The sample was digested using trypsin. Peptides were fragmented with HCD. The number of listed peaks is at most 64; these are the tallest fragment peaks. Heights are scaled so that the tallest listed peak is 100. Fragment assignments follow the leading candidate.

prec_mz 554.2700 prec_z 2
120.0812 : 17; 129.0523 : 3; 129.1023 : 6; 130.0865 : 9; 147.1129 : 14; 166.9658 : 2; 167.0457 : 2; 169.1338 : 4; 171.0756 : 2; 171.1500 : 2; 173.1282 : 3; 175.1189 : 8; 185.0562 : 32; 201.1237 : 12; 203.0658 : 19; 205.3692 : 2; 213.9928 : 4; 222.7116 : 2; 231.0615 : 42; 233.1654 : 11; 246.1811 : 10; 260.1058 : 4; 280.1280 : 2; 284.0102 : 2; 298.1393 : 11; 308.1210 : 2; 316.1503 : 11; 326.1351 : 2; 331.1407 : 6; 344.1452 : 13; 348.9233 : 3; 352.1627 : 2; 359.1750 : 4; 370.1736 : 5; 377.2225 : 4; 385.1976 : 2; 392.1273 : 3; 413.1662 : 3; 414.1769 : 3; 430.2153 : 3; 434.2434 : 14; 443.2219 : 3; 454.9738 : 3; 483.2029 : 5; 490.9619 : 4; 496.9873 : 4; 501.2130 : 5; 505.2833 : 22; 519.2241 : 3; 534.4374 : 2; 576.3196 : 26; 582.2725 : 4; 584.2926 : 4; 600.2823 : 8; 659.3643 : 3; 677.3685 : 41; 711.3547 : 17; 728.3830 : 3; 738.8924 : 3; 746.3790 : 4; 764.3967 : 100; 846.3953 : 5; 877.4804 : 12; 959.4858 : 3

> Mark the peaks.
y1-H2O (129.1023), y1-NH3 (130.0865), y1 (147.1129), internal IS-CO (173.1282), internal IS (201.1237), a2 (203.0658), b2 (231.0615), y2 (246.1811), internal AGM (260.1058), a3 (316.1503), b3-H2O (326.1351), internal AAGM (331.1407), b3 (344.1452), internal AGMV (359.1750), y3 (377.2225), b4-H2O (413.1662), y4 (434.2434), y5 (505.2833), y6 (576.3196), y7 (677.3685), y8 (764.3967), y9 (877.4804)

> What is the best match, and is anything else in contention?
1. DDISTAAGMVK (confidence 99%)

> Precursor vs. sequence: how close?
The error is -2.1 ppm relative to the theoretical m/z of 554.2712.

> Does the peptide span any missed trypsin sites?
None were missed.